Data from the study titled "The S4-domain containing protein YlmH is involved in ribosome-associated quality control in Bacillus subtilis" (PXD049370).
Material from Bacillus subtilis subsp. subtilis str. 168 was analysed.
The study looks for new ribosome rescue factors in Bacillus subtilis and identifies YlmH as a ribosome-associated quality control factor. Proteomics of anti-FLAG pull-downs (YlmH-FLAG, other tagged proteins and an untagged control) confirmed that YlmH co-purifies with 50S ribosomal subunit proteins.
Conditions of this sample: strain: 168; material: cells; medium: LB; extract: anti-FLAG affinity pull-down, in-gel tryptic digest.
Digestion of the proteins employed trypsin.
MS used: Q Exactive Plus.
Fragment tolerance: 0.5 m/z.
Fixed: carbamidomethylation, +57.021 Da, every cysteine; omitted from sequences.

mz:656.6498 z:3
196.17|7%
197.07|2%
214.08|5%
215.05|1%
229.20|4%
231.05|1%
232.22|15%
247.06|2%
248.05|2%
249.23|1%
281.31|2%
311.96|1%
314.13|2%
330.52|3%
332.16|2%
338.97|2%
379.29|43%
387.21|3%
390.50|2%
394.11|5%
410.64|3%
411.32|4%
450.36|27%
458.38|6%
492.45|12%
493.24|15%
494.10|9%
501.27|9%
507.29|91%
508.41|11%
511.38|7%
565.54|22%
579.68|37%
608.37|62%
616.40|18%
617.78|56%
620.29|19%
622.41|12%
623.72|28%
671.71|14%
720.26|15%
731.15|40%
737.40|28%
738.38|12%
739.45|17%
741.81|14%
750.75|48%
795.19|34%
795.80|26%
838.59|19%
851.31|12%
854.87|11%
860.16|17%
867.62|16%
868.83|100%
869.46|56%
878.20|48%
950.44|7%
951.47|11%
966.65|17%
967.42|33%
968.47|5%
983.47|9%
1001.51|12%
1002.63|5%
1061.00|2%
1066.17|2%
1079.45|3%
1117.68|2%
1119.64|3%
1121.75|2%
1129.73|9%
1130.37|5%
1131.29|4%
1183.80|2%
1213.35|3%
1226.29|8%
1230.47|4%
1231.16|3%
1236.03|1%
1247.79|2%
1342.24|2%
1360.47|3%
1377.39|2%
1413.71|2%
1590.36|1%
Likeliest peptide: [Acetyl]-GNPTVEVEVYTETGAFGR
Assignment confidence: likely, 80%
Neutral mass: 1966.928 Da
What each peak is: 196.17: b(2)-H2O | 214.08: b(2) | 232.22: y(2) | 379.29: y(3) | 450.36: y(4) | 492.45: y(9)-H2O++ | 493.24: b(5)-H2O | 501.27: y(9)++ | 507.29: y(5) | 508.41: y(5) isotope | 511.38: b(5) | 608.37: y(6) | 616.40: b(11)++ | 622.41: b(6)-H2O | 731.15: b(13)++ | 737.40: y(7) | 738.38: y(7) isotope | 739.45: b(7) | 795.19: b(15)++ | 838.59: y(8) | 860.16: b(16)-H2O++ | 868.83: b(16)++ | 878.20: y(16)++ | 950.44: b(9)-NH3 | 967.42: b(9) | 968.47: b(9) isotope | 1001.51: y(9) | 1002.63: y(9) isotope